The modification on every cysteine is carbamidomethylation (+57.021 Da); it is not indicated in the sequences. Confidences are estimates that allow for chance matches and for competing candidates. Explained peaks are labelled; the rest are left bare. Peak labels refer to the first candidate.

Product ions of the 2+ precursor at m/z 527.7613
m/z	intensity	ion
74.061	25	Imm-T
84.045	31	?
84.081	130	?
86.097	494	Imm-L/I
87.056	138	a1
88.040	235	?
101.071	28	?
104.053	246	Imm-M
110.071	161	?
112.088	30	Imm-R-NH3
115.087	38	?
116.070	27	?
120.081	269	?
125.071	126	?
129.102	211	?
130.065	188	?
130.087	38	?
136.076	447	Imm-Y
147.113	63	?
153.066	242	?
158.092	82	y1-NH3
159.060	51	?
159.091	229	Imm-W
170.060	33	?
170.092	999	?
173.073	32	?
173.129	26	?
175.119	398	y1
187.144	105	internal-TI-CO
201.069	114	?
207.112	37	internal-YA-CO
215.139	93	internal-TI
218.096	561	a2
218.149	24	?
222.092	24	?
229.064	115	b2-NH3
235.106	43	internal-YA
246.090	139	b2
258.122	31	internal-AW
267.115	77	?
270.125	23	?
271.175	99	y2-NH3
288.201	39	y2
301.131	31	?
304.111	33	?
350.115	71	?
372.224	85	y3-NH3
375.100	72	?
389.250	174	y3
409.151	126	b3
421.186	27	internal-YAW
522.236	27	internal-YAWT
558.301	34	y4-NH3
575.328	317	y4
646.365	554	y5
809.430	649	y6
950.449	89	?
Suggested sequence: NMYAWTIR 99%
Modifications: none
Calculated mass: 1053.5066 Da
Explained intensity: 61%
Cleavages seen: 6 of 7
Observed mass: 1053.508 Da

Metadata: Species sampled: Hyphomicrobium sp. MC8b. Protease for the digest: trypsin. Spectra were acquired on Q Exactive HF.